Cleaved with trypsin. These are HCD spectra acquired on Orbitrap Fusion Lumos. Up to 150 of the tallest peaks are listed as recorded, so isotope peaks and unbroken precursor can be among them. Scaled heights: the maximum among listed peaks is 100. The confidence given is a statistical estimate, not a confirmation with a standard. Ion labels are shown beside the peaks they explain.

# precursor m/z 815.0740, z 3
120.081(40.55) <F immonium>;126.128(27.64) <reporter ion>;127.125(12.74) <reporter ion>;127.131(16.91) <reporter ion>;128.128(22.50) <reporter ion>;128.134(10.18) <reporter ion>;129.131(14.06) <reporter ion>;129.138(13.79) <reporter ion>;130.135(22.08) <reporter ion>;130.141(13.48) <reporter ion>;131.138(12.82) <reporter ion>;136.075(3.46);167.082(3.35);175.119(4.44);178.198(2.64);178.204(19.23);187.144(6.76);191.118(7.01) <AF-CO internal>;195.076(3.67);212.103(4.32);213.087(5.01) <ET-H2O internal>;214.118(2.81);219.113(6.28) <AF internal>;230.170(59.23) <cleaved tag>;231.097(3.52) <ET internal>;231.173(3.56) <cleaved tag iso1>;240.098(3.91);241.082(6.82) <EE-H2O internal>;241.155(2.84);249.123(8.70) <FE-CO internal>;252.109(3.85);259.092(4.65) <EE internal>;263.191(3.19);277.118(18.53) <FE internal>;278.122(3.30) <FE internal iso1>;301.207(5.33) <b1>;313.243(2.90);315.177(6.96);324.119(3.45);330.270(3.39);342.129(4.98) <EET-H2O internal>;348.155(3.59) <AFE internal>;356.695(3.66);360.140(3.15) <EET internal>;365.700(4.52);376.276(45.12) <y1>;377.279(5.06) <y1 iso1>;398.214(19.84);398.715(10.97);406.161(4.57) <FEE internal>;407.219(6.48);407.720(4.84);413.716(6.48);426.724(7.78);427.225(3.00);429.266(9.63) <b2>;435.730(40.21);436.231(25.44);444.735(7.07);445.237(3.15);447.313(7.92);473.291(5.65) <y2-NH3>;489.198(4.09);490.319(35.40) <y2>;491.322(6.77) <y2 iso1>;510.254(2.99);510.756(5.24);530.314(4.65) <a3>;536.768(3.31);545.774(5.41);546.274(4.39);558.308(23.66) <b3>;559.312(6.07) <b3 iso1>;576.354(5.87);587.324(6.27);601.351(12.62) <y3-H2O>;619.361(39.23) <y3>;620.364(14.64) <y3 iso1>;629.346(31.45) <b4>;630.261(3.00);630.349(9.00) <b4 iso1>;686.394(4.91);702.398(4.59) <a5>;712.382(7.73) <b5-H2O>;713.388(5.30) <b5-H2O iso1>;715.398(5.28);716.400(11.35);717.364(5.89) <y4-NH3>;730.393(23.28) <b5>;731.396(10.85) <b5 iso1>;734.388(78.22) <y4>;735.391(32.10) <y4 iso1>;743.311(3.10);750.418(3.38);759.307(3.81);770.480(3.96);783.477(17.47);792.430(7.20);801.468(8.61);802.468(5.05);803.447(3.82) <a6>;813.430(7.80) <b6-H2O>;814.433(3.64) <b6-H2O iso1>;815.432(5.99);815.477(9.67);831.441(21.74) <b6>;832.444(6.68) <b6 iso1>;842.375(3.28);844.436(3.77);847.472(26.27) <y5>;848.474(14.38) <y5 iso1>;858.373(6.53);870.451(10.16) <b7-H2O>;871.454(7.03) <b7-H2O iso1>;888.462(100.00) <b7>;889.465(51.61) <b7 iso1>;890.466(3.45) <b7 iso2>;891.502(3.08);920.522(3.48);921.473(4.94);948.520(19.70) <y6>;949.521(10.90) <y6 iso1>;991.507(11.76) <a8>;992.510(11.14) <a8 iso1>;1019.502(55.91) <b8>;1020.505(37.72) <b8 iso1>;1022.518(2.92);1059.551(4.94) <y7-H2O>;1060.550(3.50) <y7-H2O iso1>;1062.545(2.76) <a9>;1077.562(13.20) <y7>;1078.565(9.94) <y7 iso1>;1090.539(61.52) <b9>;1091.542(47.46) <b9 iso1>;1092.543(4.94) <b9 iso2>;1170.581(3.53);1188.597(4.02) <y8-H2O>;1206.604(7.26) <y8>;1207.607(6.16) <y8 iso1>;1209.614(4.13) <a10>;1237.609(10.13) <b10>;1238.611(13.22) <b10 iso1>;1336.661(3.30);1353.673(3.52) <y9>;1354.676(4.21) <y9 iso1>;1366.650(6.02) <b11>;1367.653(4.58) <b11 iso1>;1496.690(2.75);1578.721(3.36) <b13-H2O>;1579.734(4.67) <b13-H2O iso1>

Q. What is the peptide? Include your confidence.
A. (tmt)-AQEATTGMAFEETIDENK(tmt) (confidence 99%)

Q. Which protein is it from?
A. 17S U2 SnRNP complex component HTATSF1 (Htatsf1, Q8BGC0), residues 414 to 431.

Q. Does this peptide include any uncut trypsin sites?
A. No, none.